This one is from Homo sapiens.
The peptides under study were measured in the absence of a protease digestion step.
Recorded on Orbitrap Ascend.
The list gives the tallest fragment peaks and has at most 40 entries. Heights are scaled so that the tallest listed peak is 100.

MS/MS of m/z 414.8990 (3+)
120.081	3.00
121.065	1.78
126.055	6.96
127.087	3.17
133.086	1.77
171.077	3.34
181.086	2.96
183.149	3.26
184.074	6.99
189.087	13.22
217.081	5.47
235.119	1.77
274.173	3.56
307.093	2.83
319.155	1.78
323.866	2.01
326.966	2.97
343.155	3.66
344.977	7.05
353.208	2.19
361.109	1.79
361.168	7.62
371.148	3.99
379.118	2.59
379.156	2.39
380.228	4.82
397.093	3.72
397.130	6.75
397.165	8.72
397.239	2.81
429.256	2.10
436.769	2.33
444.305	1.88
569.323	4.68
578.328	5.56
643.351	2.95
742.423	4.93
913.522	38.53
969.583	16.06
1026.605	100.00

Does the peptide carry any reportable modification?
No modifications to list.

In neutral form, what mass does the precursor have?
1241.675 Da, found by subtracting 1.00728 from the m/z and multiplying the difference by 3.

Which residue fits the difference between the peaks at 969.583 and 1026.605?
Spacing 57.022 -> glycine (G), residue mass 57.021.

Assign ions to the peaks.
444.305 -> y3; 380.228 -> y6^2+; 436.769 -> y7^2+; 969.583 -> y8; 323.866 -> y8^3+; 1026.605 -> y9; 578.328 -> y10^2+; 217.081 -> b2; 643.351 -> y5-NH3; 742.423 -> y6-NH3; 569.323 -> y10-H2O^2+; 189.087 -> a2

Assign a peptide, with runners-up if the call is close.
SEGPIVSERRL
Confidence: near certain